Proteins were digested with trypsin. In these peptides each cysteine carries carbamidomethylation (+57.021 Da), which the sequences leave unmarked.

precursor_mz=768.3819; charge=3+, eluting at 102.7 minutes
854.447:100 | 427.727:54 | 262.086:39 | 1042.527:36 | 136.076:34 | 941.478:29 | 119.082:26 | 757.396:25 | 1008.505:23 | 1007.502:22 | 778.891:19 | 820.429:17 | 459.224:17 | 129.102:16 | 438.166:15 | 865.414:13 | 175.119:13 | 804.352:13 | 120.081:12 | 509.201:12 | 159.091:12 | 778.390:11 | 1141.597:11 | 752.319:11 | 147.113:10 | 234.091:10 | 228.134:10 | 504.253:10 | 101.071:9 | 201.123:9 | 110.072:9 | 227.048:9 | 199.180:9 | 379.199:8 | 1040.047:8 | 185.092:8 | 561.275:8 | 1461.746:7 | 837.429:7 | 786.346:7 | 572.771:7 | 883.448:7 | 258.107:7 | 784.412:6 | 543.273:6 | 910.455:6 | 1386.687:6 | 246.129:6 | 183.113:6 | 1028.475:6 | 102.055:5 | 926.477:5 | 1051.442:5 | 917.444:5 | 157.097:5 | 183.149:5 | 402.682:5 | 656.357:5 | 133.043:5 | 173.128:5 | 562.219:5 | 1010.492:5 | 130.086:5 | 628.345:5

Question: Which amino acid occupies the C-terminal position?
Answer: Arginine (R)

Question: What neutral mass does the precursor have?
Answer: The value is 2302.124 Da, the product of (m/z − 1.00728) and 3.

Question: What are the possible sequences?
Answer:
1. TCPSISSAISSAVTSPPVGNQSR	99%

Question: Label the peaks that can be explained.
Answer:
- imm Q, 101.07
- internal VG-CO, 129.10
- imm C(cam), 133.04
- internal VG, 157.10
- internal SI-CO, 173.13
- y1, 175.12
- internal SI-H2O, 183.11
- internal PS, 185.09
- internal SI, 201.12
- a2, 234.09
- b2, 262.09
- y7++, 379.20
- y8++, 427.73
- y4, 504.25
- internal PSISSA, 543.27
- y5, 561.28
- y7, 757.40
- b8-H2O, 786.35
- b8, 804.35
- y17-H2O++, 820.43
- y8-NH3, 837.43
- y8, 854.45
- b9, 917.44
- y9, 941.48
- y10, 1042.53
- y11, 1141.60
- y14, 1386.69

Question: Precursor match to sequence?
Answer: Taking 768.3814 as the calculated m/z, the error equals +0.7 ppm.

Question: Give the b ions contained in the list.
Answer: b2, b8 and b9.

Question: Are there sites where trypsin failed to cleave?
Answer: No, none.

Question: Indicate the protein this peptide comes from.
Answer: Calcium-transporting ATPase (Atp2b4, E9Q828), residues 1146 to 1168.